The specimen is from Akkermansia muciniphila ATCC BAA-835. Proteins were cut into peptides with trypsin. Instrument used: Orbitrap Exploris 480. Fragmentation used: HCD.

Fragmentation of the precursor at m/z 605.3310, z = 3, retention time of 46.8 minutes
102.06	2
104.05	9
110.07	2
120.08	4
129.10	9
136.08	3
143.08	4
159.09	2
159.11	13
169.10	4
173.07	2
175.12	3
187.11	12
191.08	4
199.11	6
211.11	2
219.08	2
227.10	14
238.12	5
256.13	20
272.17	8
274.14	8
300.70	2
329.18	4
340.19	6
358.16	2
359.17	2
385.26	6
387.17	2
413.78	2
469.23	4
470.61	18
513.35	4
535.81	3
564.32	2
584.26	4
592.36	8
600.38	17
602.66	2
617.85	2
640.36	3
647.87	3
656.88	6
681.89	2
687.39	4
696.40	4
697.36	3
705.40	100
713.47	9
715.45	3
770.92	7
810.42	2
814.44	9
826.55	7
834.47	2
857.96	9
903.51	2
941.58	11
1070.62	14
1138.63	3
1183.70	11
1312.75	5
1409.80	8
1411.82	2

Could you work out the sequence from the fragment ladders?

The precursor has m/z 605.3310 and charge 3+, which gives a neutral mass of 1812.971 Da.

y ions: C-terminus first, starting mass water plus a proton (19.018):
y1 175.12: +156.10 = R
y2 272.17: +97.05 = P
y3 385.26: +113.09 = L/I
y4 513.35: +128.09 = K
y5 600.38: +87.03 = S
y6 713.47: +113.09 = L/I
y7 826.55: +113.08 = L/I
y8 941.58: +115.03 = D
y9 1070.62: +129.04 = E
y10 1183.70: +113.08 = L/I
y11 1312.75: +129.05 = E
y12 1409.80: +97.05 = P
What remains between the final y ion and the whole peptide (MH+)? 404.18 = an unread stretch

We read the b series from the N-terminus, starting from a proton (1.007):
b2 187.11: +186.10 = perhaps S + V (order unknown)
b3 274.14: +87.03 = S

Across the two ladders, b 274.14 to the complement of y 1409.80: 131.05 = M

These steps get as far as [gap 186.10]SMPELEDLLSKLPR, leaving the gaps open. Mass does not tell L from I, so L stands for either.

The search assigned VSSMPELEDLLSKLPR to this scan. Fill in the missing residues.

VS accounts for the 186.10 gap (calc. 186.100).
Peptide mass: 1812.966 Da (calculated).

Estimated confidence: 0.99
Explained peaks: 102.06 = imm(E), 104.05 = imm(M), 159.11 = a2, 169.10 = b2-H2O, 175.12 = y1, 187.11 = b2, 191.08 = SM-CO internal, 199.11 = PE-CO internal, 219.08 = SM internal, 227.10 = PE internal, 256.13 = b3-H2O, 272.17 = y2, 274.14 = b3, 300.70 = y5^2+, 340.19 = PEL internal, 358.16 = LED internal, 385.26 = y3, 387.17 = b4-H2O, 413.78 = y7^2+, 469.23 = PELE internal, 513.35 = y4, 535.81 = y9^2+, 584.26 = PELED internal, 592.36 = y10^2+, 600.38 = y5, 647.87 = y11-H2O^2+, 656.88 = y11^2+, 696.40 = y12-H2O^2+, 705.40 = y12^2+, 713.47 = y6, 770.92 = y13^2+, 814.44 = y14^2+, 826.55 = y7, 857.96 = y15^2+, 941.58 = y8, 1070.62 = y9, 1183.70 = y10, 1312.75 = y11, 1409.80 = y12